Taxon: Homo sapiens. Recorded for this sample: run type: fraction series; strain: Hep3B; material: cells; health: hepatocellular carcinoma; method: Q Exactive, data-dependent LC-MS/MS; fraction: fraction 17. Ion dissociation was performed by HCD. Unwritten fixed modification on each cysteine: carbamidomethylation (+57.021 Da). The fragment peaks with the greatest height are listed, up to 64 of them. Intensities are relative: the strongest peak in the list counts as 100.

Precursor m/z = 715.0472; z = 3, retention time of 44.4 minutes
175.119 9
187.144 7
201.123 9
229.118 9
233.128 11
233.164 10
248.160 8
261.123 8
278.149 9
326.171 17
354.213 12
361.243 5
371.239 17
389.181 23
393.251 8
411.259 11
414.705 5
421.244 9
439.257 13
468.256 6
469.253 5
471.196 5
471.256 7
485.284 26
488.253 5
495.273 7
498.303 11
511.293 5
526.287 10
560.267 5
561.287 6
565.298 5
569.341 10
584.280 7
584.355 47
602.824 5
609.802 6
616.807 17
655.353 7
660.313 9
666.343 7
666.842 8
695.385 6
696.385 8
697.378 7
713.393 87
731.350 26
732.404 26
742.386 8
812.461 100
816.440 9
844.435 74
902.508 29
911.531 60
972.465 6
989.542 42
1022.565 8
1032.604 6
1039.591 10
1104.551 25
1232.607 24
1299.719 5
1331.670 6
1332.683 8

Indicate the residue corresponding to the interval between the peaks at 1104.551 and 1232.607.
A gap of 128.056 fits glutamine (Q), residue mass 128.059.

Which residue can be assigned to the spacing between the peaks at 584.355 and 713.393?
The gap amounts to 129.038; the matching residue is glutamate (E) at residue mass 129.043.

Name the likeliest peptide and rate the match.
* FLDFHALPYQVVEVNPVR (near certain, 99%)

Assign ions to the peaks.
m/z 175.12: y1
m/z 371.24: y3
m/z 485.28: y4
m/z 584.36: y5
m/z 713.39: y6
m/z 812.46: y7
m/z 911.53: y8
m/z 1039.59: y9
m/z 660.31: b5
m/z 731.35: b6
m/z 844.44: b7
m/z 1104.55: b9
m/z 1232.61: b10
m/z 616.81: b10 2+
m/z 1331.67: b11
m/z 666.34: b11 2+
m/z 354.21: y3-NH3
m/z 468.26: y4-NH3
m/z 695.39: y6-H2O
m/z 1022.57: y9-NH3
m/z 511.29: y9-H2O 2+
m/z 233.16: a2
m/z 816.44: a7
m/z 201.12: internal-LD-CO
m/z 229.12: internal-LD
m/z 233.13: internal-PY-CO
m/z 261.12: internal-PY
m/z 389.18: internal-PYQ
m/z 469.25: internal-FHAL
m/z 471.20: internal-DFHA
m/z 488.25: internal-PYQV
m/z 666.84: b11 2+ iso1
m/z 1332.68: b11 iso1

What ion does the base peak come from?
The m/z 812.461 peak is y7, meaning the last 7 residues (VEVNPVR), charge 1+.

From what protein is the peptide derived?
Prostaglandin E synthase 2 (PTGES2, Q9H7Z7), residues 119 to 136.

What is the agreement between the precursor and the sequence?
Error in ppm: -3.0 (calculated m/z 715.0493).